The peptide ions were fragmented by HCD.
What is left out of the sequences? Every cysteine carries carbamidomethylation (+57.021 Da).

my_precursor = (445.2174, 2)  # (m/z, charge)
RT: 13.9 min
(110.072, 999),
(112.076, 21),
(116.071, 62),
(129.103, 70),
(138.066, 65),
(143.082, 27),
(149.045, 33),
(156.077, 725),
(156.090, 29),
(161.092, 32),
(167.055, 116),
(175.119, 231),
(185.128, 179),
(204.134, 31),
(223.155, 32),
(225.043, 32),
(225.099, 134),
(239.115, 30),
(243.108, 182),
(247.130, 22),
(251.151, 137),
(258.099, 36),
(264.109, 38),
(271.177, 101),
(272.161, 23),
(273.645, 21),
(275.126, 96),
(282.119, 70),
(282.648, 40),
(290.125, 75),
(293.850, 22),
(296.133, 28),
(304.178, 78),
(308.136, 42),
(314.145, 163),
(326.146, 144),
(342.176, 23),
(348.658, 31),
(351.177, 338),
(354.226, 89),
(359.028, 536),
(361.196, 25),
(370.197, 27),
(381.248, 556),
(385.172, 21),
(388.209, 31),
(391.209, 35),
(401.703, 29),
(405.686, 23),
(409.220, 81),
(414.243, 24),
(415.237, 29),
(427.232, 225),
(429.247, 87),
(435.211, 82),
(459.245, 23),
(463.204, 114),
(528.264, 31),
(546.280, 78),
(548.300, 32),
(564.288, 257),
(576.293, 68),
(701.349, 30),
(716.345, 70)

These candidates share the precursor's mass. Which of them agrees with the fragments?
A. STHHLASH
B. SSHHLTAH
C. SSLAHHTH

Final answer: A, STHHLASH. Matched b and y ions: 12 for A, 3 for B and 2 for C.

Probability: 0.99
Fragment matches: 110.072 imm. H; 138.066 y1-H2O; 156.077 y1; 161.092 a2; 185.128 int LA; 223.155 int HL-CO; 225.099 y2-H2O; 239.115 int TH; 243.108 y2; 247.130 int HH-CO; 251.151 int HL; 272.161 int LAS; 273.645 y5-H2O 2+; 275.126 int HH; 282.648 y5 2+; 296.133 y3-H2O; 308.136 b3-H2O; 314.145 y3; 326.146 b3; 342.176 y6-H2O 2+; 351.177 y6 2+; 388.209 int HHL; 401.703 y7 2+; 409.220 y4-H2O; 427.232 y4; 435.211 a4; 459.245 int HHLA; 463.204 b4; 546.280 y5-H2O; 564.288 y5; 576.293 b5; 701.349 y6; 716.345 b7-H2O